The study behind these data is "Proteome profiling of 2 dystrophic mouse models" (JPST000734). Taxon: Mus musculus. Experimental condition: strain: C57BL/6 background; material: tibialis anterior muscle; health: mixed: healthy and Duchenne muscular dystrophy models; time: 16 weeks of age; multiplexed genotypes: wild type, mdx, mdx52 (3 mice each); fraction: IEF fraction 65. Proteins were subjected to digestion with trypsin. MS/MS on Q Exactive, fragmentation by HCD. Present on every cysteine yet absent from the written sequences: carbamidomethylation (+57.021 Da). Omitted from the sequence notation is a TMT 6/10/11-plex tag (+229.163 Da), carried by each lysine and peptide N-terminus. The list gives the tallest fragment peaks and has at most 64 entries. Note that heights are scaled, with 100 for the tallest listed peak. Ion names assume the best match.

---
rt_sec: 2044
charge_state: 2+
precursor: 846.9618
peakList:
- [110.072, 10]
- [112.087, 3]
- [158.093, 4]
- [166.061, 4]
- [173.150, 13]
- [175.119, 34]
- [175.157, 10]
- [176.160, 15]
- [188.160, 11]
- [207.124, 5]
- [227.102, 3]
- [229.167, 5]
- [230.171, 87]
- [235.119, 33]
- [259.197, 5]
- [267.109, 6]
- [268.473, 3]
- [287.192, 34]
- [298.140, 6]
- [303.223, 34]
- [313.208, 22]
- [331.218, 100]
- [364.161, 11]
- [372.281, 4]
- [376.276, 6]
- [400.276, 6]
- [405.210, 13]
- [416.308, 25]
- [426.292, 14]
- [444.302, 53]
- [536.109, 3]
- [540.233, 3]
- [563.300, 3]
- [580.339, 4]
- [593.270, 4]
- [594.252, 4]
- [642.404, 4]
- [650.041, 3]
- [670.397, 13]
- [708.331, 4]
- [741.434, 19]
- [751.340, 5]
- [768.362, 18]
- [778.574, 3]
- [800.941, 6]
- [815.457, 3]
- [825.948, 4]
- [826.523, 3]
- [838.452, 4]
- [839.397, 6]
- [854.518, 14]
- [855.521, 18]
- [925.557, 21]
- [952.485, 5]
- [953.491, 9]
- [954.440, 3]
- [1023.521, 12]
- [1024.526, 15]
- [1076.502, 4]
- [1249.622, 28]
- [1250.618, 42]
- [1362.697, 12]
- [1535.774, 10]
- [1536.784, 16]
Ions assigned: imm(H) (110.07); imm(R-NH3) (112.09); y1-NH3 (158.09); y1 (175.12); internal PH-CO (207.12); internal PE (227.10); cleaved tag (230.17); internal PH (235.12); internal HE (267.11); internal PEA (298.14); a1 (303.22); b1 (331.22); internal PHE (364.16); y3 (405.21); a2 (416.31); b2-H2O (426.29); b2 (444.30); b9++ (580.34); internal PHETE (594.25); a4 (642.40); b4 (670.40); b5 (741.43); y6-NH3 (751.34); y6 (768.36); a6 (826.52); p-NH3++ (838.45); y7 (839.40); b6 (854.52); b7 (925.56); y8 (952.49); y9 (1023.52); y9 iso1 (1024.53); y11 (1249.62); y11 iso1 (1250.62); y12 (1362.70)
Suggested sequence: TLPEALAPHETER (99%)
Mass error: +2.7 ppm; Intensity explained: 74%; Bond coverage: 9 of 12; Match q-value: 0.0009; Organism: Mus musculus; Measured neutral mass: 1691.909 Da; Order taken from the database: P3-E4, P8-H9, T11-E12